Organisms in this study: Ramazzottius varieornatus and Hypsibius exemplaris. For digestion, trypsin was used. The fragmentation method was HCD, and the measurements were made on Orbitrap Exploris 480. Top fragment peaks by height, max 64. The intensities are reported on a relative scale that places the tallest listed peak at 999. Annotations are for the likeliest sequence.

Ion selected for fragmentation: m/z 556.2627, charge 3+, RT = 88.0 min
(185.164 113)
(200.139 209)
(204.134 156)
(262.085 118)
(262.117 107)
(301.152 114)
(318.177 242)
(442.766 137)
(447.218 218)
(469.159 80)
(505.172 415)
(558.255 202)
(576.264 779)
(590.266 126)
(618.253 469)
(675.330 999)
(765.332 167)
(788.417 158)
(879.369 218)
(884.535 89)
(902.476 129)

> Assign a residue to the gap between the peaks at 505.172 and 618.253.
Gap 113.081: leucine or isoleucine (L/I), residue mass 113.084.

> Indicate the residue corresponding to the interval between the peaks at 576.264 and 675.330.
The step is 99.066; valine (V) has residue mass 99.068 and matches it.

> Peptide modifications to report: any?
Yes. Modification(s): oxidation on M1.

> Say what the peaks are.
- 204.13: y2 +GK
- 318.18: y3 +N
- 447.22: y4 +E
- 576.26: y5 +E
- 675.33: y6 +V
- 788.42: y7 +I
- 262.09: b2 +M(ox)N
- 505.17: b4 +QD
- 618.25: b5 +L
- 765.33: b6 +F
- 879.37: b7 +N
- 301.15: y3-NH3
- 558.26: y5-H2O
- 262.12: FN internal

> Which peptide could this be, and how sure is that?
M(ox)NQDLFNIVEENGK [99%]

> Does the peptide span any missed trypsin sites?
Missed cleavages: none.

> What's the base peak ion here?
That peak, m/z 675.330, is y6: the last 6 residues (VEENGK), charge 1+.

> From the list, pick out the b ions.
b2, b4, b5, b6 and b7.